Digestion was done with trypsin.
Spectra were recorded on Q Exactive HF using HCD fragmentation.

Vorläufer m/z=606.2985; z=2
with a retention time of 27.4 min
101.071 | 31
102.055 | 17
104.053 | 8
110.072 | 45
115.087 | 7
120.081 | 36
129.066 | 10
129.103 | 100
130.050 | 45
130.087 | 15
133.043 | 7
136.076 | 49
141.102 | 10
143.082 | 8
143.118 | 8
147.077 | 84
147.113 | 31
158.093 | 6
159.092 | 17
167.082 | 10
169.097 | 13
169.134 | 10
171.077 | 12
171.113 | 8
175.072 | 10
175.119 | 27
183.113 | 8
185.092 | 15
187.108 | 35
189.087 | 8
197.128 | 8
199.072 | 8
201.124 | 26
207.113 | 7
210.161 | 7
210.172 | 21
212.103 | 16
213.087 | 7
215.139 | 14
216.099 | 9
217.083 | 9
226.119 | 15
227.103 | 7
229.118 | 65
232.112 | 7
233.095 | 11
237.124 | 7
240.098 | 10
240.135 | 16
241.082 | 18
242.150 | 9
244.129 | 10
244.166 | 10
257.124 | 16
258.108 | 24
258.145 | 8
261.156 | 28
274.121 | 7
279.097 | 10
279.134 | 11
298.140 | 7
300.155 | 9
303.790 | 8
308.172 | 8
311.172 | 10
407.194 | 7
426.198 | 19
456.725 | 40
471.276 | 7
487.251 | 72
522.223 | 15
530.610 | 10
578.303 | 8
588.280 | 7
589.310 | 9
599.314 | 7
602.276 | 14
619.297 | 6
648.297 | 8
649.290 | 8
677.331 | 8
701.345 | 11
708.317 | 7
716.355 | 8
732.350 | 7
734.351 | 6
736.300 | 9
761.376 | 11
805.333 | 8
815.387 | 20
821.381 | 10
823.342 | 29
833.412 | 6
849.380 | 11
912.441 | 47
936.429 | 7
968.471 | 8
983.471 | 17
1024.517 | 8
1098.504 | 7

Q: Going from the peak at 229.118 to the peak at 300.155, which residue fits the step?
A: A difference of 71.037 is observed; it matches alanine (A), residue mass 71.037.

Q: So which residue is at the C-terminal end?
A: It is lysine (K).

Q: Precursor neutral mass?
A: M = (m/z − 1.00728) × 2 = 1210.582 Da.

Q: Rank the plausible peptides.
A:
1) IDAPNVDPENK: 99%

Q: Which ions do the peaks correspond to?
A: 129.103 y1-H2O, 487.251 y4, 229.118 b2, 912.441 y8, 456.725 y8^2+, 147.113 y1, 261.156 y2, 201.124 a2, 815.387 y7, 426.198 int. PNVD, 102.055 imm E, 983.471 y9, 130.087 y1-NH3, 602.276 y5, 701.345 y6, 244.129 y2-NH3, 311.172 int. PNV, 300.155 b3, 1098.504 y10, 708.317 b7-NH3